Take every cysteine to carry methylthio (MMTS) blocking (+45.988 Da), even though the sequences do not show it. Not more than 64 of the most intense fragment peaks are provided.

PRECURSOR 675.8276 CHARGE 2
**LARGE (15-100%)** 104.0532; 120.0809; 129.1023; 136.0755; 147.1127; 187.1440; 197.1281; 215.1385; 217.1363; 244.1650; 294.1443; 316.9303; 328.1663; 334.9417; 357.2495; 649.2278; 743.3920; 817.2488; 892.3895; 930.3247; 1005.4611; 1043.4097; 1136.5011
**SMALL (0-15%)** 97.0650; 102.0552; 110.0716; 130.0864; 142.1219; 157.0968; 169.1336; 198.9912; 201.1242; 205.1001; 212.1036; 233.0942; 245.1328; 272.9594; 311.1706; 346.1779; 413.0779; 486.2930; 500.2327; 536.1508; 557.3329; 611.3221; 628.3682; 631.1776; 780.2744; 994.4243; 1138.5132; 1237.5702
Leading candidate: ITMLCDAAELPK (prob. 99%)
Elemental formula: C57H99N13O18S3 | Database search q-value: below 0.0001 | Species: Saccharomyces cerevisiae | Precursor neutral mass: 1349.641 Da
Interpreted peaks: 102.0552 -> immonium E, 104.0532 -> immonium M, 129.1023 -> y1-H2O, 130.0864 -> y1-NH3, 147.1127 -> y1, 187.1440 -> a2, 197.1281 -> b2-H2O, 205.1001 -> int. TM-CO, 215.1385 -> b2, 217.1363 -> int. ML-CO, 233.0942 -> int. TM, 244.1650 -> y2, 245.1328 -> int. ML, 328.1663 -> b3-H2O, 346.1779 -> b3, 357.2495 -> y3, 486.2930 -> y4, 557.3329 -> y5, 628.3682 -> y6, 743.3920 -> y7, 892.3895 -> y8, 1005.4611 -> y9, 1136.5011 -> y10, 1237.5702 -> y11

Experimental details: Sample: Saccharomyces cerevisiae. Experimental condition: material: whole cell lysate, affinity pulldown eluate; medium: YPD; time: mid-exponential phase. Digestion was done with trypsin. The data come from Q Exactive.